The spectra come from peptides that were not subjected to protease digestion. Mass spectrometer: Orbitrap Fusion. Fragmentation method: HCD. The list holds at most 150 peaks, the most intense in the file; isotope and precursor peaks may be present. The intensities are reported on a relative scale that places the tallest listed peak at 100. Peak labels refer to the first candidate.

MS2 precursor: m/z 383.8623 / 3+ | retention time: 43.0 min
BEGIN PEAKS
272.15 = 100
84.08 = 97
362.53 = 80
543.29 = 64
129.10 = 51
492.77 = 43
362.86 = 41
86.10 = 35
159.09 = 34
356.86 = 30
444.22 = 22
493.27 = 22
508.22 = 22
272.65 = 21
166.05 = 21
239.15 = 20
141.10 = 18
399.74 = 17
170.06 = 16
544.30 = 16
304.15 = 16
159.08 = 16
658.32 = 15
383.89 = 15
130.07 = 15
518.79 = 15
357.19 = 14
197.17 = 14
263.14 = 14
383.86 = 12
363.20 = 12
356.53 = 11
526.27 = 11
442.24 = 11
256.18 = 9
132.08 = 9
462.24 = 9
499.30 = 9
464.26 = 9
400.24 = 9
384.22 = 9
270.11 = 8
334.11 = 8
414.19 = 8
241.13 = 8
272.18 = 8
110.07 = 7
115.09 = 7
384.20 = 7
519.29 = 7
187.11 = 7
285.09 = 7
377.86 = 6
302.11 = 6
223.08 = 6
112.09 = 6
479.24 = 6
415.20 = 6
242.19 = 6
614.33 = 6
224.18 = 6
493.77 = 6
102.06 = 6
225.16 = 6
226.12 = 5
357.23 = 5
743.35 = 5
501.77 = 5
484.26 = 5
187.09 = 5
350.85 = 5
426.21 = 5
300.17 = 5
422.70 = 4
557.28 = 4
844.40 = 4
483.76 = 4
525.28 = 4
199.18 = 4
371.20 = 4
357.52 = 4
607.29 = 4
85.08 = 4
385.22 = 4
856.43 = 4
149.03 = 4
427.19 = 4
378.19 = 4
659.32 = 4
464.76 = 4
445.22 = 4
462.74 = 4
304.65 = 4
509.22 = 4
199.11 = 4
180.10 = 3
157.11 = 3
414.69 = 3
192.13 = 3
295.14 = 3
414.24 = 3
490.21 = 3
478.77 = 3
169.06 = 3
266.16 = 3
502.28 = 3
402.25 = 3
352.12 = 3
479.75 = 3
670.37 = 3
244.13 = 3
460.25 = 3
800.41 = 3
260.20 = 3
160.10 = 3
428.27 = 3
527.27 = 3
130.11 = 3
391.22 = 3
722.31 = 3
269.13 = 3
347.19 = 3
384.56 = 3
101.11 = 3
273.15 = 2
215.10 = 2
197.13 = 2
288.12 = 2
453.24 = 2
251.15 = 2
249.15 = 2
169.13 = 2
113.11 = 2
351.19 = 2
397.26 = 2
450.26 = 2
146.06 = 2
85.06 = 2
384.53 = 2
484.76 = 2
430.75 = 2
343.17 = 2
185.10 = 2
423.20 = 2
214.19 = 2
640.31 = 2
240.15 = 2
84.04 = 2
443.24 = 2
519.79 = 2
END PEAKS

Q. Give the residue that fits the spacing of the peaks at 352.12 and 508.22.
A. A difference of 156.10 is observed; it matches arginine (R), residue mass 156.10.

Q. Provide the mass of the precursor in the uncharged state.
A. The neutral mass is 1148.565 Da, from (m/z − 1.00728) × 3.

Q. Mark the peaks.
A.
* 84.04 = Imm-E-H2O
* 84.08 = Imm-K-NH3
* 85.08 = Imm-K-NH3 13C
* 86.10 = Imm-L/I
* 101.11 = a1
* 102.06 = Imm-E
* 112.09 = Imm-R-NH3
* 159.08 = y2-CH4SO
* 159.09 = Imm-W
* 160.10 = Imm-W 13C
* 166.05 = y1
* 214.19 = a2
* 223.08 = y2
* 224.18 = b2-H2O
* 225.16 = b2-NH3
* 242.19 = b2
* 263.14 = b4-H2O++
* 272.15 = b4++
* 272.65 = b4++ 13C
* 273.15 = b4++ 13C2
* 288.12 = y3-CH4SO
* 295.14 = y5-H2O++
* 304.15 = y5++
* 304.65 = y5++ 13C
* 334.11 = y3-H2O
* 343.17 = REG internal
* 352.12 = y3
* 362.53 = precursor-CH4SO+++
* 362.86 = precursor-CH4SO+++ 13C
* 363.20 = precursor-CH4SO+++ 13C2
* 371.20 = DVR internal
* 377.86 = precursor-H2O+++
* 378.19 = precursor-H2O+++ 13C
* 383.86 = precursor+++
* 384.20 = precursor+++ 13C
* 384.53 = precursor+++ 13C2
* 385.22 = VRE internal
* 391.22 = b6-NH3++
* 399.74 = b6++
* 400.24 = b6++ 13C
* 415.20 = LWD internal
* 428.27 = b3
* 442.24 = VREG internal
* 443.24 = VREG internal 13C
* 444.22 = y4-CH4SO
* 445.22 = y4-CH4SO 13C
* 464.26 = b7++
* 464.76 = b7++ 13C
* 483.76 = b8-H2O++
* 484.26 = b8-NH3++
* 484.76 = b8-NH3++ 13C
* 490.21 = y4-H2O
* 492.77 = b8++
* 493.27 = b8++ 13C
* 493.77 = b8++ 13C2
* 508.22 = y4
* 509.22 = y4 13C
* 525.28 = b4-H2O
* 526.27 = b4-NH3
* 527.27 = b4-NH3 13C
* 543.29 = b4
* 544.30 = b4 13C
* 557.28 = WDVR internal
* 607.29 = y5
* 658.32 = y6-CH4SO
* 659.32 = y6-CH4SO 13C
* 722.31 = y6
* 844.40 = y7-CH4SO

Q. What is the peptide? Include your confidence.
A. KLWDVREGM[Oxidation]
Match probability: 0.99

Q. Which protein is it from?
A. Guanine nucleotide-binding protein G(I)/G(S)/G(T) subunit beta-1 (GNB1, P62873), residues 209 to 217.